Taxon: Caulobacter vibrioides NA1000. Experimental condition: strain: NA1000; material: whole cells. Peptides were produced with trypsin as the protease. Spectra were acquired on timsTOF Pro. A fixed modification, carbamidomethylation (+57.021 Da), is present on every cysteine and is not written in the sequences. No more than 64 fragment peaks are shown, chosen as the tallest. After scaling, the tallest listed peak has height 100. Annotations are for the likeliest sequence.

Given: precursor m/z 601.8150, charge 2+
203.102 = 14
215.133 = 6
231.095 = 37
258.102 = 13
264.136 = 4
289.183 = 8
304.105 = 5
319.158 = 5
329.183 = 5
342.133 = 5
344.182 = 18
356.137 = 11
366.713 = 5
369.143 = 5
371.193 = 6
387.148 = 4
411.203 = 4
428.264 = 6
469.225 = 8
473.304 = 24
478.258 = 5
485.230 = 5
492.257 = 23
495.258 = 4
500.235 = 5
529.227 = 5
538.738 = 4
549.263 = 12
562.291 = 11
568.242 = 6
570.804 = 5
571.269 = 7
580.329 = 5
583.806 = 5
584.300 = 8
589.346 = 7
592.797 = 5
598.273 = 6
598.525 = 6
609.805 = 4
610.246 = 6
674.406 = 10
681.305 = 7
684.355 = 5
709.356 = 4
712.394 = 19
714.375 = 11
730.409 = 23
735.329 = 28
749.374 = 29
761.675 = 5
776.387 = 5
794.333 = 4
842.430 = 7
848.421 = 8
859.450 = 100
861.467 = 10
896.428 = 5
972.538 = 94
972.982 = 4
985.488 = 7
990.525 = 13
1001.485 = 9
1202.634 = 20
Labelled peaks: 289.183 [y3] | 473.304 [y5] | 730.409 [y7] | 859.450 [y8] | 972.538 [y9] | 231.095 [b2] | 344.182 [b3] | 985.488 [b9] | 712.394 [y7-H2O] | 842.430 [y8-NH3] | 478.258 [y9-NH3++] | 896.428 [b8-H2O] | 203.102 [a2] | 371.193 [internal-LEQ] | 387.148 [internal-EQE] | 500.235 [internal-Q(deam)LEQ]
Likeliest peptide: TQ(deam)LEQEALAAK
How sure: fairly high
Formula: C51H87N13O20
Theoretical neutral mass: 1201.6190 Da
Precursor error: -3.0 ppm
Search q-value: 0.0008
Organism: Caulobacter vibrioides
Stretches of unproven order: T1-Q2, Q5-E6, A7-L8, A10-K11